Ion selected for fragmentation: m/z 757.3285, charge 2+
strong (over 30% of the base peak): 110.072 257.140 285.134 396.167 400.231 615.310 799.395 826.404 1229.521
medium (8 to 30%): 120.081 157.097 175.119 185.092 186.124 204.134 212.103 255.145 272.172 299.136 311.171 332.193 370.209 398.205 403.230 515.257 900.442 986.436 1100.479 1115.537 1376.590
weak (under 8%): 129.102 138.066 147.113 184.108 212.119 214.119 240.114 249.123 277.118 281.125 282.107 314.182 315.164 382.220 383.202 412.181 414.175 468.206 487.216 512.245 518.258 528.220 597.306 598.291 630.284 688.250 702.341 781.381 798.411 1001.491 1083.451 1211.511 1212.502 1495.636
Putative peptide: HFENC(+57.02)PVDDQPR
Assignment confidence: very strong
Alternative assignments: none in contention
Mods: carbamidomethylation on C5
Formula: C63H92N20O22S
Cleavages seen: 10 of 11
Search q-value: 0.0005
Measured neutral mass: 1512.642 Da
Peak annotations: imm(H) = 110.072, imm(F) = 120.081, y1 = 175.119, internal FE-CO = 249.123, y2-NH3 = 255.145, a2 = 257.140, y2 = 272.172, internal FE = 277.118, b2 = 285.134, y3-H2O = 382.220, y3-NH3 = 383.202, b3-H2O = 396.167, y3 = 400.231, b3 = 414.175, y4 = 515.257, b4 = 528.220, y5 = 630.284, b5 = 688.250, y7 = 826.404, y8 = 986.436, y9-NH3 = 1083.451, y9 = 1100.479, y10-H2O = 1211.511, y10-NH3 = 1212.502, y10 = 1229.521, y11 = 1376.590

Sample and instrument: The study covers Spodoptera frugiperda and Trichoplusia ni. Conditions of this sample: strain: Sf21; material: cells; extract: tryptic peptides, high pH reversed-phase prefractionated; method: MaxQuant Andromeda peak list, HCD FTMS. For digestion, trypsin was used. Where isotope peaks gave a fragment's charge, it was converted to its singly charged m/z.